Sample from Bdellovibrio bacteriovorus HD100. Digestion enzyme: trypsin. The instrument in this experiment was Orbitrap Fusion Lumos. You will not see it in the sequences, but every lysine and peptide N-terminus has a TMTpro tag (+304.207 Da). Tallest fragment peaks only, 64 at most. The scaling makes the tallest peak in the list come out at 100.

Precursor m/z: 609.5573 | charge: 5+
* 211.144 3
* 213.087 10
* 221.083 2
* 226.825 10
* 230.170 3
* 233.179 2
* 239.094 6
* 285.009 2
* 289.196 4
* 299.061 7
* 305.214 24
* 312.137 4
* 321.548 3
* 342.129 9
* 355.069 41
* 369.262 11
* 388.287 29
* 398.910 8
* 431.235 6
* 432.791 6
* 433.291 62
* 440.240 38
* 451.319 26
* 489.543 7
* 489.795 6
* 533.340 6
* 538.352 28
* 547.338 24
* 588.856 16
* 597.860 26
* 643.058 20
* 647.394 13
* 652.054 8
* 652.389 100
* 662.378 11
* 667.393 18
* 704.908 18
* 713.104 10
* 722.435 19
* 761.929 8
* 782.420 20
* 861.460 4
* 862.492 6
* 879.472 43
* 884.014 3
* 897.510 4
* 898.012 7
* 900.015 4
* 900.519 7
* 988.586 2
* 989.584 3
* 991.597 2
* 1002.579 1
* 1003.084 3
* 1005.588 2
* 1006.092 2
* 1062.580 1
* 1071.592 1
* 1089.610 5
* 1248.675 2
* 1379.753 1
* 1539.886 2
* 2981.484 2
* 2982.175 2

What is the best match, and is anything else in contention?
KQPMTVDNKPLPDESK, confident

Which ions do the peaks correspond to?
211.144 PL internal, 213.087 PD internal, 305.214 whole tag, 342.129 PDE internal, 369.262 b1 2+, 431.235 y5-H2O 2+, 433.291 b2 2+, 440.240 y5 2+, 451.319 y1, 538.352 y2, 547.338 b4 2+, 588.856 b5-H2O 2+, 597.860 b5 2+, 647.394 b6 2+, 652.389 b9 3+, 662.378 DNK internal, 667.393 y3, 704.908 b7 2+, 722.435 b11 3+, 761.929 b8 2+, 782.420 y4, 861.460 y5-H2O, 879.472 y5, 1071.592 y7-H2O, 1089.610 y7